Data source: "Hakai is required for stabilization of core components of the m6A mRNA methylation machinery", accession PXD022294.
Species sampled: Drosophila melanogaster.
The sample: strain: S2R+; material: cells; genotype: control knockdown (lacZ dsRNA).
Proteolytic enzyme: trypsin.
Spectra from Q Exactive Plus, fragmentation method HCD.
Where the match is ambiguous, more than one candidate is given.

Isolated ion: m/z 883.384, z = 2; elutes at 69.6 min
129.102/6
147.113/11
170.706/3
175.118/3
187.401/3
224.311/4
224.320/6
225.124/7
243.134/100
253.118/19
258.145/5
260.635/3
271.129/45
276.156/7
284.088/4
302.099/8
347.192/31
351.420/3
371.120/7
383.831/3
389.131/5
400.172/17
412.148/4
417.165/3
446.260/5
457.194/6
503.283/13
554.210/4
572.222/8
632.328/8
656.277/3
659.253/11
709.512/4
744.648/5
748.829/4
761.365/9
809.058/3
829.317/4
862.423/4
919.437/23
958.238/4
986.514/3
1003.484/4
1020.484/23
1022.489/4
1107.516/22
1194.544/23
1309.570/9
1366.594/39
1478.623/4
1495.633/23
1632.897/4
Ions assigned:
m/z 243.134: a2
m/z 271.129: b2
m/z 1366.594: y14
m/z 347.192: y3
m/z 1194.544: y12
m/z 1495.633: y15
m/z 1020.484: y10
m/z 919.437: y9
m/z 1107.516: y11
m/z 253.118: b2-H2O
m/z 400.172: b3
m/z 503.283: y5
m/z 659.253: b6
m/z 147.113: y1
m/z 761.365: y7
m/z 1309.570: y13
m/z 632.328: y6
m/z 572.222: b5
m/z 302.099: internal-EGD
m/z 276.156: y2
m/z 129.102: y1-H2O
m/z 457.194: b4
m/z 258.145: y2-H2O
m/z 446.260: y4
m/z 389.131: internal-EGDS
m/z 862.423: y8
m/z 829.317: b8-H2O
m/z 1478.623: y15-NH3
m/z 284.088: internal-EGD-H2O
m/z 554.210: b5-H2O
m/z 417.165: internal-GTEE
Call: [Acetyl]-DIEGDSSTGTEEGVAEK, likely
Neutral mass: 1764.753 Da